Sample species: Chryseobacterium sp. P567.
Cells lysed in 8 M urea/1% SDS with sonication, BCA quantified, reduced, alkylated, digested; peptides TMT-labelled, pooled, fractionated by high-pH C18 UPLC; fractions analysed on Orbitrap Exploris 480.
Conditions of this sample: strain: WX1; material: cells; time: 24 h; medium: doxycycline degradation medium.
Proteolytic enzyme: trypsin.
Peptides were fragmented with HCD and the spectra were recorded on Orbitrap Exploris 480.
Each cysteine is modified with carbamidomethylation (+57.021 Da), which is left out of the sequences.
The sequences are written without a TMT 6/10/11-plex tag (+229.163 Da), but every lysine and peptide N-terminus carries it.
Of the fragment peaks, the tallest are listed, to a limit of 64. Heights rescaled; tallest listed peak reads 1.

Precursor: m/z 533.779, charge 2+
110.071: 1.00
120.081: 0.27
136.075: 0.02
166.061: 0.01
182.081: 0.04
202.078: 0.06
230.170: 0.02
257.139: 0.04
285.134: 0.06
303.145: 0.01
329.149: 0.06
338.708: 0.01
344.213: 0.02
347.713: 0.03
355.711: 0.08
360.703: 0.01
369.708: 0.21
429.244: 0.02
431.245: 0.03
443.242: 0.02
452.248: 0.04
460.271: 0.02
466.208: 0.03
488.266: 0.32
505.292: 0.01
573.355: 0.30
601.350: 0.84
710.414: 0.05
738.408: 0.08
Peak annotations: 110.071 (Imm-H), 120.081 (Imm-F), 136.075 (Imm-Y), 182.081 (y1), 230.170 (whole tag), 257.139 (internal HF-CO), 285.134 (internal HF), 329.149 (y2), 344.213 (b1), 360.703 (b5-H2O++), 369.708 (b5++), 431.245 (b2), 443.242 (b6++), 460.271 (a3), 466.208 (y3), 488.266 (b3), 573.355 (a4), 601.350 (b4), 710.414 (a5), 738.408 (b5)
Rank 1: NSGIHFY
Estimated probability: 98%
Mods: only the fixed ones
Elemental formula: C47[13C]4H72N11[15N]O13
Calculated monoisotopic mass: 1065.5446 Da
Bonds covered: 6 of 6
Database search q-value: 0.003
Precursor neutral mass: 1065.543 Da
Peptide ends: one end was not made by the enzyme
Residues whose order the peaks leave open: none